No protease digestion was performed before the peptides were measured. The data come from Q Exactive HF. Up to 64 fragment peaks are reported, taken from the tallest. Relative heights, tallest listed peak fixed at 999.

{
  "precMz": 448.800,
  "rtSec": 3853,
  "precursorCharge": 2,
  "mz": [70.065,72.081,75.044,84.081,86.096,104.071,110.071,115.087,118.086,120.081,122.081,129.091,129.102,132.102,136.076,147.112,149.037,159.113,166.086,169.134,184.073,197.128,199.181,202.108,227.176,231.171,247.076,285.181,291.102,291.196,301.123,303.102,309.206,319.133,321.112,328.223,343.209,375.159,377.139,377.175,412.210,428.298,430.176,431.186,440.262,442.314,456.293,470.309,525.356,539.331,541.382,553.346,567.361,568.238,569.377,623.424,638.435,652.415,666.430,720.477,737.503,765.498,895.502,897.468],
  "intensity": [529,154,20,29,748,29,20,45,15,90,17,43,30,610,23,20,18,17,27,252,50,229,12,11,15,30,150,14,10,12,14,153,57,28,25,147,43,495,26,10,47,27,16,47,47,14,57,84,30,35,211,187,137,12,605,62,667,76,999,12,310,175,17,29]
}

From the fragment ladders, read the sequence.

Precursor m/z = 448.800, charge = 2+, neutral mass = 895.585 Da.

Stepping through the y ions from the C-terminus, beginning from water plus a proton (19.018):
y1 132.102: +113.084 = L/I
y2 231.171: +99.069 = V
y3 328.223: +97.052 = P
Last y -> MH+ (whole peptide): 568.37 = an unresolved gap

b ladder, starting at 1.007 for a proton, read from the N-terminus:
b(n) 343.209: +342.202 = an unresolved gap
b(n) 456.293: +113.084 = L/I
b(n) 569.377: +113.084 = L/I
b(n) 666.430: +97.053 = P
b(n) 765.498: +99.068 = V
The last b ion falls 113.08 short of MH+ minus water, which corresponds to L/I

What the steps support is (342.202 Da)LLPVL; they leave the rest open. Leu and Ile weigh the same, so both are written L.

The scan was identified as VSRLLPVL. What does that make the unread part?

VSR weighs 342.202, for the gap of 342.202.
Total: 895.585 Da calculated, 895.585 Da from the precursor.

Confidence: confident
Peak labels: immonium P 70.065 | immonium V 72.081 | immonium L/I 86.096 | y1 132.102 | a2 159.113 | internal PV-CO 169.134 | internal PV 197.128 | internal LL-CO 199.181 | internal LL 227.176 | y2 231.171 | y3 328.223 | b3 343.209 | a4 428.298 | b4 456.293 | internal SRLL 470.309 | a5 541.382 | b5 569.377 | a6 638.435 | b6 666.430 | a7 737.503 | b7 765.498